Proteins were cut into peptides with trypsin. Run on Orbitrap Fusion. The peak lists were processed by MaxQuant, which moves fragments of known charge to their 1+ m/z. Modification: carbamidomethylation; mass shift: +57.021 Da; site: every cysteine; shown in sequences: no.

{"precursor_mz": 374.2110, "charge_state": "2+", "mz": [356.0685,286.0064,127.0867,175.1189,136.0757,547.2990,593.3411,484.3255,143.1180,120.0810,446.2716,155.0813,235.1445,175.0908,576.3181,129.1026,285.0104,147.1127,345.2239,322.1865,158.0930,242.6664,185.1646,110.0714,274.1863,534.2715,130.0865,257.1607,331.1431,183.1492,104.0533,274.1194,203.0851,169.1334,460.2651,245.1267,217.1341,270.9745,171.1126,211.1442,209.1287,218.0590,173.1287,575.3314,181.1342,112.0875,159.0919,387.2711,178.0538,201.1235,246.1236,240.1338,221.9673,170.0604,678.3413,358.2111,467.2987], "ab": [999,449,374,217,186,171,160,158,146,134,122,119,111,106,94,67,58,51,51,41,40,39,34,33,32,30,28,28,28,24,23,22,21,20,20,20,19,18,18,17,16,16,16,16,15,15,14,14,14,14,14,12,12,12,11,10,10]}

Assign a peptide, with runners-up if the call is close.
GPFTGIR
Match probability: 95%

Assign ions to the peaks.
y1 at 175.1189; y3 at 345.2239; y4 at 446.2716; y5 at 593.3411; b2 at 155.0813; y1-17 at 158.0930; y5-18 at 575.3314; y5-17 at 576.3181; a2 at 127.0867; imm R-17 at 112.0875; imm F at 120.0810

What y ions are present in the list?
y1, y3, y4 and y5.